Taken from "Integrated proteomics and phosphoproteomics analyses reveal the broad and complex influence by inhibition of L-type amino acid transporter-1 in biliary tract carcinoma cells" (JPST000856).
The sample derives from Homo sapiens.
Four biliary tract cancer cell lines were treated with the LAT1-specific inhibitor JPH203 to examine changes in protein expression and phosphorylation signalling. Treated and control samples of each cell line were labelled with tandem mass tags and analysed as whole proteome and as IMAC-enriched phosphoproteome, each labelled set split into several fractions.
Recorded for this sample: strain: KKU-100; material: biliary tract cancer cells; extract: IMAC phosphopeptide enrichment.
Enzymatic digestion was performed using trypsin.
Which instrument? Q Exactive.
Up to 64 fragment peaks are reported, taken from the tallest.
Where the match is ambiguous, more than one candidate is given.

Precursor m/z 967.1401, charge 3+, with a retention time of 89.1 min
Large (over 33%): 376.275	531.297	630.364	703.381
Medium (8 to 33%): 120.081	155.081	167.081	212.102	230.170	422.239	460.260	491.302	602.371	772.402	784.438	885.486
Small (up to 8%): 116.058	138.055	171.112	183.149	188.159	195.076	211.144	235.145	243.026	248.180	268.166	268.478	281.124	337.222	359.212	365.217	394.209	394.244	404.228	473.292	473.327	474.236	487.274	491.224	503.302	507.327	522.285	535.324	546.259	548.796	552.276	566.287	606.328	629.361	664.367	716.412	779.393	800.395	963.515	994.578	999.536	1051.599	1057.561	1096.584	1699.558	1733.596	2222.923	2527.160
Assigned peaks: none
Match: unassigned
Measured neutral mass: 2898.398 Da